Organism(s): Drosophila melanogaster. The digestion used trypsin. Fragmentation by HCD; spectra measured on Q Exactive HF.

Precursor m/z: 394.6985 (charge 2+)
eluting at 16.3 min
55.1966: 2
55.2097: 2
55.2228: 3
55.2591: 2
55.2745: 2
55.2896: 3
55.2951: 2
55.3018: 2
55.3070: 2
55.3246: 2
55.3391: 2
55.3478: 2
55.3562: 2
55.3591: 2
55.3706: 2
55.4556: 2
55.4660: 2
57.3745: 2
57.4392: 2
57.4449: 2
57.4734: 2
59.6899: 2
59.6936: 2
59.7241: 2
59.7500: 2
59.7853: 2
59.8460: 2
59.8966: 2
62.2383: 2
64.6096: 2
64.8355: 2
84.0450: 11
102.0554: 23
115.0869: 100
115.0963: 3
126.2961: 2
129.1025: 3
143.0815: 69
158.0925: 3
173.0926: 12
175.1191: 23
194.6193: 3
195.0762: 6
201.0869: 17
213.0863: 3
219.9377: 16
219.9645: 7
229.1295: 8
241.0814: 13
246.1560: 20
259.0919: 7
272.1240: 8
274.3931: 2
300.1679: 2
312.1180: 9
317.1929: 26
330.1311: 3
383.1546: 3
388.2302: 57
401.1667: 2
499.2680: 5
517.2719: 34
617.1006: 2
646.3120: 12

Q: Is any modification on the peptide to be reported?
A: No modification to report.

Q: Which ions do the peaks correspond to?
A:
* 175.1191 = y1
* 246.1560 = y2
* 317.1929 = y3
* 388.2302 = y4
* 194.6193 = y4^2
* 517.2719 = y5
* 646.3120 = y6
* 143.0815 = b2
* 272.1240 = b3
* 401.1667 = b4
* 158.0925 = y1-17
* 229.1295 = y2-17
* 300.1679 = y3-17
* 383.1546 = b4-18
* 115.0869 = a2
* 173.0926 = int AE-28
* 201.0869 = int AE
* 241.0814 = int EE-18
* 259.0919 = int EE
* 312.1180 = int AEE-18
* 330.1311 = int AEE
* 84.0450 = immonium E-18
* 102.0554 = immonium E

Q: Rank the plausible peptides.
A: AAEEAAAR
P(correct): 0.99

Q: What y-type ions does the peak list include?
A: y1, y2, y3, y4, y5 and y6.

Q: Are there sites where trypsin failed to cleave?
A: No.

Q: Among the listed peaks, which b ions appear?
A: b2, b3 and b4.

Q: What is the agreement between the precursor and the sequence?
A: The calculated m/z equals 394.6985; accordingly, the error equals 0.0 ppm.